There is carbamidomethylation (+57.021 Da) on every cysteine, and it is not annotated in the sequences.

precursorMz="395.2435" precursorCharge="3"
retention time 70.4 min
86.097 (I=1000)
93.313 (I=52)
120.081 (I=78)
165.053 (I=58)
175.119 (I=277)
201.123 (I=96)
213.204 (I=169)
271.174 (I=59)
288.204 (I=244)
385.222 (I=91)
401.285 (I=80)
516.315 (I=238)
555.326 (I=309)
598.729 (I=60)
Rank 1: LRDIGIDIIR
How sure: near certain
Mods: none
Theoretical neutral mass: 1182.7085 Da
Backbone bonds with an ion: 6 of 9
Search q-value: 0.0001
Order not fixed by the main ion series: L1-D3, I4-G5
Annotated peaks: 86.10 imm(L/I) | 175.12 y1 | 271.17 y2-NH3 | 288.20 y2 | 385.22 b3 | 401.29 y3 | 516.32 y4 | 555.33 b5

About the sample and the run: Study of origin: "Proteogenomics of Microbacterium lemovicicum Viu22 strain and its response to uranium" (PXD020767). Sample organism: Microbacterium sp. LEw-1055. The sample: strain: Viu22. The proteins were cleaved with trypsin. Acquisition was done on Q Exactive HF.